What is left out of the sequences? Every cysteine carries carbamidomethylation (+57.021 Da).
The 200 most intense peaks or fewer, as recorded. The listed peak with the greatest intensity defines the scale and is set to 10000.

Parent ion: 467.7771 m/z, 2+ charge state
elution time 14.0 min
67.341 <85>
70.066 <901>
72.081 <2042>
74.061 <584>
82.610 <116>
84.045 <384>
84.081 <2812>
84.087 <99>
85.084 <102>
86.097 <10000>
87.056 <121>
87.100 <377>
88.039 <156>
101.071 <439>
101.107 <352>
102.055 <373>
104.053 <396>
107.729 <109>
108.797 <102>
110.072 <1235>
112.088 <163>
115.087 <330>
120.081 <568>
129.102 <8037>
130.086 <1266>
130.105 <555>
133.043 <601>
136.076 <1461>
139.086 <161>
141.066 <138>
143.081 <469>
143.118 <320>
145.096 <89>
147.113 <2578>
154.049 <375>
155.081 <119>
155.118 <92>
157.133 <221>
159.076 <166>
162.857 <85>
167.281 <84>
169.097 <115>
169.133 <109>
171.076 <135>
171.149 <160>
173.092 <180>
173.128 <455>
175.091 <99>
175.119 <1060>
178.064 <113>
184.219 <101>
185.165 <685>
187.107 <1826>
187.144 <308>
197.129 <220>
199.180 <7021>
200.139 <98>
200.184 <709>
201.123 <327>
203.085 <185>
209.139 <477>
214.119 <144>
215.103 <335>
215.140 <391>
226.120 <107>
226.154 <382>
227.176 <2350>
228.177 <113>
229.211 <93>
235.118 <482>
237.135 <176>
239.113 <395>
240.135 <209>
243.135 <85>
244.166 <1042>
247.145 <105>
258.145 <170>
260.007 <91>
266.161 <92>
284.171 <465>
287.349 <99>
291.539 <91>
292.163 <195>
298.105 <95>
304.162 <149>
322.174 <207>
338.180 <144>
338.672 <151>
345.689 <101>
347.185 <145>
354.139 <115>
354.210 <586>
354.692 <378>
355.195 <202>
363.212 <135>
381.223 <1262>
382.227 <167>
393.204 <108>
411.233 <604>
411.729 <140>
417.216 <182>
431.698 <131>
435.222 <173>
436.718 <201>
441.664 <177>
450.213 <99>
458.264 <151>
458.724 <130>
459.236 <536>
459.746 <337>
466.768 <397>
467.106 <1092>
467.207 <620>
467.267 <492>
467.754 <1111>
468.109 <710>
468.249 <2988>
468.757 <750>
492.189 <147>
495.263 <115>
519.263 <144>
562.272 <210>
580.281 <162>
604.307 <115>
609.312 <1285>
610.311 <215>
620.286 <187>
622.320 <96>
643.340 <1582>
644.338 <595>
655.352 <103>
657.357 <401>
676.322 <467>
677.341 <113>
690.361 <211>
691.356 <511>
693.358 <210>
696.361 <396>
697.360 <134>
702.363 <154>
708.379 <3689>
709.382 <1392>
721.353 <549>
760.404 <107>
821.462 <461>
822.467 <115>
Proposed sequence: IIVNNPHK - 99%
Explained intensity: 58% | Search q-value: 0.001
Peak identities: [(147.113, "y1"), (284.171, "y2"), (381.223, "y3"), (495.263, "y4"), (609.312, "y5"), (708.379, "y6"), (354.692, "y6^2"), (821.462, "y7"), (411.233, "y7^2"), (227.176, "b2"), (129.102, "y1-H2O"), (130.086, "y1-NH3"), (266.161, "y2-H2O"), (363.212, "y3-H2O"), (691.356, "y6-NH3"), (199.180, "a2"), (214.119, "int(VN)"), (235.118, "int(PH)"), (70.066, "P immonium"), (72.081, "V immonium"), (84.081, "K-NH3 immonium"), (86.097, "L/I immonium"), (87.056, "N immonium"), (101.107, "K immonium"), (110.072, "H immonium"), (85.084, "K-NH3 immonium M+1"), (87.100, "L/I immonium M+1"), (130.105, "y1-H2O M+1"), (200.184, "a2 M+1"), (228.177, "b2 M+1"), (355.195, "y6^2 M+1"), (382.227, "y3 M+1"), (610.311, "y5 M+1"), (709.382, "y6 M+1"), (822.467, "y7 M+1")]

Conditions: The protease here was trypsin.